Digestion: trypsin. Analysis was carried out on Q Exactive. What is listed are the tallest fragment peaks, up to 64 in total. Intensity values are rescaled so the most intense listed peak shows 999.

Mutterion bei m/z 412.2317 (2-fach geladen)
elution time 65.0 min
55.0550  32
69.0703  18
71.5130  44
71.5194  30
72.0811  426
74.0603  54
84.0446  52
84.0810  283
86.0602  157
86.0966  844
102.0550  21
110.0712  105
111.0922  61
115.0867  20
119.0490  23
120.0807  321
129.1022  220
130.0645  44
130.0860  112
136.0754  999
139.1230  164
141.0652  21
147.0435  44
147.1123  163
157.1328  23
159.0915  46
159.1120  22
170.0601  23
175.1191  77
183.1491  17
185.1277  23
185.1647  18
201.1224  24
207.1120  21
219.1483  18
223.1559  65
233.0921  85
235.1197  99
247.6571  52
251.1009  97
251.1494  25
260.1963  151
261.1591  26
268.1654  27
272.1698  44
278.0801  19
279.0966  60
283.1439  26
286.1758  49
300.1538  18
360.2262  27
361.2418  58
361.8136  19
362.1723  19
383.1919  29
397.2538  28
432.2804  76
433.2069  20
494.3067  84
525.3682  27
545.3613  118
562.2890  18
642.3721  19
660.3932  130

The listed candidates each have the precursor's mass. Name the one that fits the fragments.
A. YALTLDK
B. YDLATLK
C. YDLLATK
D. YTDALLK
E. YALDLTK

Best fit: B

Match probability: 99%
Peak assignments:
136.08	immonium Y
86.10	immonium L/I
84.08	immonium K-17
129.10	y1-18
147.11	y1
260.20	y2
660.39	y6
545.36	y5
130.09	y1-17
251.10	a2
432.28	y4
279.10	b2
361.24	y3
74.06	immonium T
286.18	int. LAT
268.17	int. LAT-18
157.13	int. LA-28
185.13	int. LA
300.15	int. DLA